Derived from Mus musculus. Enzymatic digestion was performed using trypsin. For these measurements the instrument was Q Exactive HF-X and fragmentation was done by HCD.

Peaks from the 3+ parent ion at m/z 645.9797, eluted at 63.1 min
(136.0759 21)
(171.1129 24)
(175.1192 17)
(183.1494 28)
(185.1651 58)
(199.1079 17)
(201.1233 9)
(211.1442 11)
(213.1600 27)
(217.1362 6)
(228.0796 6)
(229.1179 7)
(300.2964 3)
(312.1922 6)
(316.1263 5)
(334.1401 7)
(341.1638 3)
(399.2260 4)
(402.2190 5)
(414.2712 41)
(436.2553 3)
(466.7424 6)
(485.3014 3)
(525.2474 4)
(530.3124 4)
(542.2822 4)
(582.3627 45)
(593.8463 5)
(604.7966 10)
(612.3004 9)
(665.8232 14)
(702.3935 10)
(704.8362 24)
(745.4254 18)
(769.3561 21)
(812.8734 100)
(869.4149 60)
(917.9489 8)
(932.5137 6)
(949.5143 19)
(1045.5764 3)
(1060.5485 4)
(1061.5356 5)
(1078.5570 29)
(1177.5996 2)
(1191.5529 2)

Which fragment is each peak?
  812.8734 y13 2+
  869.4149 y14 2+
  183.1494 internal PL-CO
  171.1129 a2
  704.8362 y11 2+
  769.3561 y12 2+
  175.1192 y1
  199.1079 b2
  211.1442 internal PL
  604.7966 y9 2+
  612.3004 y15 3+
  201.1233 internal LS
  917.9489 y15 2+
  312.1922 b3
  466.7424 y7 2+
  402.2190 y6 2+
  399.2260 b4
  542.2822 y4-NH3
  1191.5529 y9-NH3

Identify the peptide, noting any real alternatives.
TPLSEAEFEEIMNRNR - confident, 99%